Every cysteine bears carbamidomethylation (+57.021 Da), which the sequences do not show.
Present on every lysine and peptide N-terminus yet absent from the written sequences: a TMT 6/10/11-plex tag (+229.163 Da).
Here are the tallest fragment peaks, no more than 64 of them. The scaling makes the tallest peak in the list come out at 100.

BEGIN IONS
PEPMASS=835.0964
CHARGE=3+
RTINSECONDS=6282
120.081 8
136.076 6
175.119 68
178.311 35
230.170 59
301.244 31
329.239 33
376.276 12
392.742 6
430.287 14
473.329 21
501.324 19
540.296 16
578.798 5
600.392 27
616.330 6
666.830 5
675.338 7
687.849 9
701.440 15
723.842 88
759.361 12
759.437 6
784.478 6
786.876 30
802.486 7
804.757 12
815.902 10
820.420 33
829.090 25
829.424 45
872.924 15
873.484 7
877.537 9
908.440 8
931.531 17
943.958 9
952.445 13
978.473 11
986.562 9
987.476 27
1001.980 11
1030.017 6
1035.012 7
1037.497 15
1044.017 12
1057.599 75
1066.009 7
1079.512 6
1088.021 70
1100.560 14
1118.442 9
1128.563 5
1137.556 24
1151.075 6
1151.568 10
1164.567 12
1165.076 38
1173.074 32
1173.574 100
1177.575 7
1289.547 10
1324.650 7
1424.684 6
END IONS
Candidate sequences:
1. VTAVTTECAFDALNAASLLER + a sodium ion in place of a proton (+21.982 Da) (site open): 0.90
Neutral mass: 2502.267 Da
Identified fragments: 120.08 immonium F, 175.12 y1, 230.17 whole tag, 301.24 a1, 329.24 b1, 430.29 b2, 473.33 a3, 501.32 b3, 600.39 b4, 701.44 b5, 759.44 y7, 784.48 b6-18, 786.88 y14(2+), 802.49 b6, 829.09 precursor-18(3+), 829.42 precursor-17(3+), 873.48 y8, 931.53 b7, 952.45 y17(2+), 986.56 y9, 1001.98 y18(2+), 1037.50 y19(2+), 1057.60 y10, 1079.51 y20-17(2+), 1088.02 y20(2+), 1177.58 y11-17, 1324.65 y12-17

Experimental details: Material from Arabidopsis thaliana was analysed. Proteolysis was carried out with trypsin. Mass spectrometer Orbitrap Fusion Lumos, fragmentation HCD.